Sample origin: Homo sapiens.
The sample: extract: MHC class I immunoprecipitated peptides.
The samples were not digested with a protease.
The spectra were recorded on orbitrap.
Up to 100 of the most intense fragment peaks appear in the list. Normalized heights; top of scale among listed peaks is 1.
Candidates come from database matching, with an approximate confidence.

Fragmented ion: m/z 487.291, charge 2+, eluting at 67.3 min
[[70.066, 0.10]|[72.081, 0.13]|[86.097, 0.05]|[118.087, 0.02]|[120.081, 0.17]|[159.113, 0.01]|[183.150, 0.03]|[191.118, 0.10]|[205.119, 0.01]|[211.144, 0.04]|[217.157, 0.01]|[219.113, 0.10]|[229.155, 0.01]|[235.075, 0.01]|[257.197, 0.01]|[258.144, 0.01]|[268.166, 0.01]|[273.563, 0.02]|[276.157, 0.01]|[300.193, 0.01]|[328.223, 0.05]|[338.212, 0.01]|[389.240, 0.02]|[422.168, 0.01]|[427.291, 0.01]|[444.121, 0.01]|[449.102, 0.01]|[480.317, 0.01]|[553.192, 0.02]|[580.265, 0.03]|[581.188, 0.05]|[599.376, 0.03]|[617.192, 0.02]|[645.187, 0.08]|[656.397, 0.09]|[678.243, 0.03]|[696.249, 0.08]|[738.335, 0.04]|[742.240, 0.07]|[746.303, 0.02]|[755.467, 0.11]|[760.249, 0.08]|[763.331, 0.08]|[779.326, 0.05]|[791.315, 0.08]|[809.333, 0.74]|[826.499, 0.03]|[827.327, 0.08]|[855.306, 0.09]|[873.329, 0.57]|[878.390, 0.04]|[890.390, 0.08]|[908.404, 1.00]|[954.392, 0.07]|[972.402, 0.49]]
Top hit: FAVGPIIEK, probability 99%
Elemental formula: C47H76N10O12
Monoisotopic mass: 972.5644 Da
Bond coverage: 6 of 8
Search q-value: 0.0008
Taxon: Homo sapiens
Stretches of unproven order: P5-I6, E8-K9
Fragment matches:
immonium P 70.07
immonium V 72.08
immonium L/I 86.10
immonium F 120.08
a2+ 191.12
b2+ 219.11
y2-H2O+ 258.14
y2+ 276.16
y5++ 300.19
y3+ 389.24
y5+ 599.38
y6+ 656.40
y7+ 755.47
y8+ 826.50